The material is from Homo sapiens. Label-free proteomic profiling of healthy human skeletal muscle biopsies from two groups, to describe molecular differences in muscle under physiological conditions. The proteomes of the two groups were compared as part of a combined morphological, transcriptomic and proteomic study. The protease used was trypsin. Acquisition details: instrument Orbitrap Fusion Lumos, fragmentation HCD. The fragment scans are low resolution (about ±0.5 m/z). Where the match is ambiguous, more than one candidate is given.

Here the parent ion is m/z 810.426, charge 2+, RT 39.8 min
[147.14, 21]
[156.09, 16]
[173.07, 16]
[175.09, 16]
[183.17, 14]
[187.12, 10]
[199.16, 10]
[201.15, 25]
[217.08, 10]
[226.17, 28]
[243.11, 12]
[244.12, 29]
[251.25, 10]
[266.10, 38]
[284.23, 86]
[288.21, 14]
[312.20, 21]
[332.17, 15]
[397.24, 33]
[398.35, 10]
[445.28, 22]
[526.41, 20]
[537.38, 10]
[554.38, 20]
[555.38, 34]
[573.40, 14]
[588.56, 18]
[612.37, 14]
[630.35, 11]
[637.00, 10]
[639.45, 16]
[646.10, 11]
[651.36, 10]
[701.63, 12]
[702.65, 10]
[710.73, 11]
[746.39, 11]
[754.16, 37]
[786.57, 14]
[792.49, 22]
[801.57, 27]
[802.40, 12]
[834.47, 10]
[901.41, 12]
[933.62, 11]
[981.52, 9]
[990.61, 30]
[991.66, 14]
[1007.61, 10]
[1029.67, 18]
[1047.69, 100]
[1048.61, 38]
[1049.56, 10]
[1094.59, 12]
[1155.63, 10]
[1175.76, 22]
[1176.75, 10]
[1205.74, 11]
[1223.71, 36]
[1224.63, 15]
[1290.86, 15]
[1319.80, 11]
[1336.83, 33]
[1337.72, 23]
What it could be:
1) LSEDKGGFFLEIHK (0.99)
Modified residues: none
Intensity explained: 73%
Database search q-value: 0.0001
Observed mass: 1618.837 Da
Matched peaks:
y1 +K	147.14
y2 +H	284.23
y3 +I	397.24
y4 +E	526.41
y5 +L	639.45
y6 +F	786.57
y7 +F	933.62
y8 +G	990.61
y9 +G	1047.69
y10 +K	1175.76
y10^2	588.56
y11 +D	1290.86
y11^2	646.10
y12^2 +E	710.73
y13^2 +S	754.16
b2 +LS	201.15
b4 +ED	445.28
b5 +K	573.40
b6 +G	630.35
b8 +GF	834.47
b9 +F	981.52
b10 +L	1094.59
b11 +E	1223.71
b12 +I	1336.83
y2-H2O	266.10
y9-H2O	1029.67
b2-H2O	183.17
b3-H2O	312.20
b5-H2O	555.38
b6-H2O	612.37
b11-H2O	1205.74
b12-NH3	1319.80
precursor-H2O^2	801.57
y3 13C	398.35
y8 13C	991.66
y9 13C	1048.61
y10 13C	1176.75
b11 13C	1224.63
b12 13C	1337.72